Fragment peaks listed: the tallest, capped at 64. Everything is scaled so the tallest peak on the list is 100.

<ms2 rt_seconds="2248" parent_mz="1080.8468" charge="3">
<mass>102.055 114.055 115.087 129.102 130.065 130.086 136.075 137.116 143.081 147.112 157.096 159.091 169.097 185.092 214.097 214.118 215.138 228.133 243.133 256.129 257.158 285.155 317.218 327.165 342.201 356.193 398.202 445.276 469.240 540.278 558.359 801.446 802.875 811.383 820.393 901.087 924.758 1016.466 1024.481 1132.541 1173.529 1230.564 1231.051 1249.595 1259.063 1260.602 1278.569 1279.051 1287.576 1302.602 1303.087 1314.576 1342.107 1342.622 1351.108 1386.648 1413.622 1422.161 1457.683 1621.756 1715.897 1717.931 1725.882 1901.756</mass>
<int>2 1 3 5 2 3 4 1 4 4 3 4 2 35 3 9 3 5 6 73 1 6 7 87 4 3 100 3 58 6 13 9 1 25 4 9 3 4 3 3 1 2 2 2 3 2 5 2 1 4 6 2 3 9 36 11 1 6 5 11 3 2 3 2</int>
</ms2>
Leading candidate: (ac)-AAAAAAAPSGGGGGGEEERLEEKSEDQDLQGLK (prob. 0.90)
Mods: acetylation on the N-terminus
Elemental formula: C132H214N40O55
Precursor error: +0.2 ppm
Share of listed intensity explained: 76%
Organism: Homo sapiens
Marked peaks: 398.202 [b5] | 327.165 [b4] | 256.129 [b3] | 469.240 [b6] | 185.092 [b2] | 558.359 [y5] | 1386.648 [y27++] | 1342.622 [y26-NH3++] | 801.446 [y7] | 214.118 [AAA internal] | 317.218 [y3] | 285.155 [AAAA internal] | 1422.161 [y28++] | 243.133 [LE internal] | 540.278 [b7] | 228.133 [a3] | 129.102 [y1-H2O] | 1457.683 [y29++] | 1302.602 [y25++] | 147.112 [y1] | 820.393 [b11-H2O] | 143.081 [AA internal] | 1132.541 [y10] | 130.086 [y1-NH3] | 157.096 [a2] | 445.276 [y4] | 115.087 [AA-CO internal] | 215.138 [LE-CO internal] | 102.055 [imm. E] | 1230.564 [y23++] | 169.097 [AP internal] | 114.055 [b1]

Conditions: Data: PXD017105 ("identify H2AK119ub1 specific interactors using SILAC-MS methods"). Sample species: Homo sapiens. The sample: strain: HEK293T; material: nuclear extract pull-down; extract: mononucleosome pull-down, in-gel digest; bait: H2AK119ub1 mononucleosome and unmodified H2A mononucleosome mixed. Peptides were generated by digestion with trypsin. The fragmentation method was HCD, and the measurements were made on Q Exactive.